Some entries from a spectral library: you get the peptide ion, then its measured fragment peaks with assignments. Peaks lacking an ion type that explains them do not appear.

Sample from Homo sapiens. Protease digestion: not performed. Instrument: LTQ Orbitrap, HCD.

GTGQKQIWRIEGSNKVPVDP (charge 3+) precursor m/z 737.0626
(116.070 m/z, 0.28)[y1] (159.076 m/z, 0.08)[b2] (169.133 m/z, 0.34)[internal VP-CO] (186.086 m/z, 0.06)[internal GQ] (197.128 m/z, 0.28)[internal VP] (213.086 m/z, 0.07)[y2-H2O] (231.096 m/z, 0.53)[y2] (312.154 m/z, 1.00)[y3-H2O]
(330.164 m/z, 0.12)[y3] (344.155 m/z, 0.05)[b4] (427.217 m/z, 0.62)[y4] (528.288 m/z, 0.05)[b9²⁺] (649.352 m/z, 0.07)[b11²⁺] (713.391 m/z, 0.06)[b7] (721.379 m/z, 0.09)[b13²⁺] (731.052 m/z, 0.05)[prec-H2O³⁺]
(731.390 m/z, 0.09)[prec-NH3³⁺] (778.400 m/z, 0.14)[b14²⁺] (833.440 m/z, 0.06)[b15-H2O²⁺] (833.937 m/z, 0.17)[b15-NH3²⁺] (842.447 m/z, 0.65)[b15²⁺] (869.467 m/z, 0.12)[y15²⁺] (882.975 m/z, 0.62)[b16-H2O²⁺] (891.980 m/z, 1.00)[b16²⁺]
(990.039 m/z, 0.09)[b18²⁺] (1047.555 m/z, 0.11)[b19²⁺]
Conf.: firm, 99%

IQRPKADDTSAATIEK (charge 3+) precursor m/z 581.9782
(129.102 m/z, 1.00)[y1-H2O] (130.086 m/z, 0.13)[y1-NH3] (147.112 m/z, 0.22)[y1] (258.144 m/z, 0.11)[y2-H2O] (276.154 m/z, 0.15)[y2] (398.251 m/z, 0.15)[b3] (504.260 m/z, 0.10)[b9-H2O²⁺] (575.970 m/z, 0.34)[prec-H2O³⁺]
(632.358 m/z, 0.12)[y6] (669.346 m/z, 0.21)[b13-H2O²⁺] (678.346 m/z, 0.11)[b13²⁺] (719.392 m/z, 0.33)[y7] (815.919 m/z, 0.13)[y15²⁺] (820.436 m/z, 0.11)[y8] (935.464 m/z, 0.14)[y9]
Conf.: firm, 99%